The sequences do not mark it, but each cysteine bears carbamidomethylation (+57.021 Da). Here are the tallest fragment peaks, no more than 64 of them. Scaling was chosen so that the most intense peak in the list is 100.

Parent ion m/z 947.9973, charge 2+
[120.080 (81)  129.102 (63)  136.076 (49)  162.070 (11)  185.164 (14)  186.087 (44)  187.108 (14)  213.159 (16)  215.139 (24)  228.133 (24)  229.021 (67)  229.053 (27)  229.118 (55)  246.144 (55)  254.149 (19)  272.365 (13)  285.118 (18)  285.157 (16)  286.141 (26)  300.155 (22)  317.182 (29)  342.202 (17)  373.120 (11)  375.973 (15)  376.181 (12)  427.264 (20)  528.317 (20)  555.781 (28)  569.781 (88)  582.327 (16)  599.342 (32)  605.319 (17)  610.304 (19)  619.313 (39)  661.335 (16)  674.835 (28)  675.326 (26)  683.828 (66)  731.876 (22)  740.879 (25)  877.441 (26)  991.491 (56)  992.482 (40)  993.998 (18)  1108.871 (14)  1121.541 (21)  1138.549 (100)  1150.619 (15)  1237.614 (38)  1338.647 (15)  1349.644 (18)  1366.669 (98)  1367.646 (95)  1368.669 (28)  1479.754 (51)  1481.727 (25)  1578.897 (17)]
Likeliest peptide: KNLATAYDNFVELVANL (0.99)
Modified residues: none
Formula: C86H135N21O27
Precursor mass error: -1.9 ppm
Explained intensity: 64%
Cleavages seen: 11 of 16
Protein: Programmed cell death 6-interacting protein (PDCD6IP, Q8WUM4)
Residues: 654-670
Observed mass: 1893.980 Da
Order taken from the database: K1-A4, Y7-D8, N16-L17
Fragment matches: 120.080 immonium F | 136.076 immonium Y | 185.164 int LV-CO | 186.087 int AN | 213.159 int LV | 228.133 y2-H2O | 229.118 y2-NH3 | 246.144 y2 | 285.157 int VAN | 300.155 y3-NH3 | 317.182 y3 | 342.202 int VEL | 427.264 b4 | 528.317 b5 | 569.781 b10++ | 582.327 b6-NH3 | 599.342 b6 | 610.304 b11-H2O++ | 619.313 b11++ | 674.835 b12-H2O++ | 675.326 b12-NH3++ | 683.828 b12++ | 731.876 b13-NH3++ | 877.441 b8 | 991.491 b9 | 1121.541 b10-NH3 | 1138.549 b10 | 1237.614 b11 | 1349.644 b12-NH3 | 1366.669 b12 | 1479.754 b13

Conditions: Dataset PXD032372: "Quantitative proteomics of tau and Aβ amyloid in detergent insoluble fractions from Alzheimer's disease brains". The sample was taken from Homo sapiens. Sample details: material: frontal cortex; clinical group: Alzheimer's disease. Digest: Lys-N. The spectra come from Orbitrap Eclipse, and fragmentation was by HCD.